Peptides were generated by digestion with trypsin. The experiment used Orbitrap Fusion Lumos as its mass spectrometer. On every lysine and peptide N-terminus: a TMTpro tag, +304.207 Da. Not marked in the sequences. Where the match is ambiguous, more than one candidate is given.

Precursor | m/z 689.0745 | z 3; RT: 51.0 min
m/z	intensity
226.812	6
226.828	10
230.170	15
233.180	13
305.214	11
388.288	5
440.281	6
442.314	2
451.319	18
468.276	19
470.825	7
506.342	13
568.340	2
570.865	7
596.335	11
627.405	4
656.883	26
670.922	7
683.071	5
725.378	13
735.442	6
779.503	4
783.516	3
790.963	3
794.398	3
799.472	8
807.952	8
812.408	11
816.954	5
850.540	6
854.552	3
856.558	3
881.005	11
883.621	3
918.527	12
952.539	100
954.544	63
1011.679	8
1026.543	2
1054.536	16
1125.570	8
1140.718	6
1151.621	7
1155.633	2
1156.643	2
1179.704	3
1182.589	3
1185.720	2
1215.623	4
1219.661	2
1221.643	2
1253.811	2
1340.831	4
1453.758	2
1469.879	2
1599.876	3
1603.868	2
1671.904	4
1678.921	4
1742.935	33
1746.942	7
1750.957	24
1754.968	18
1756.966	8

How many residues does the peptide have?
10 amino acid residues.

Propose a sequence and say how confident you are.
YQESLEAGKK
Confidence: 99%

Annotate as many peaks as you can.
b1	468.28
y1	451.32
b6	1054.54
y4++	506.34
b3	725.38
b4	812.41
whole tag	305.21
b2	596.34
y4	1011.68
b9++	807.95
b7	1125.57
y9++	799.47
y7++	670.92
y3++	470.83
y5++	570.87
y5	1140.72
y8++	735.44
a1	440.28
p-H2O+++	683.07
y6++	627.41
y7	1340.83
y9-NH3++	790.96
y2	883.62
b4-H2O	794.40
b8	1182.59
y6	1253.81
a2	568.34
y2++	442.31
y8	1469.88
a6	1026.54

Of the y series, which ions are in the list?
y1, y2, y3, y4, y5, y6, y7, y8 and y9.

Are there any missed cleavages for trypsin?
Cleavage did not occur after K9; the total is 1.

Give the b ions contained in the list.
b1, b2, b3, b4, b6, b7, b8 and b9.

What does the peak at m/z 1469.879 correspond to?
The ion at m/z 1469.879 is y8, corresponding to the last 8 residues (ESLEAGKK), charge 1+.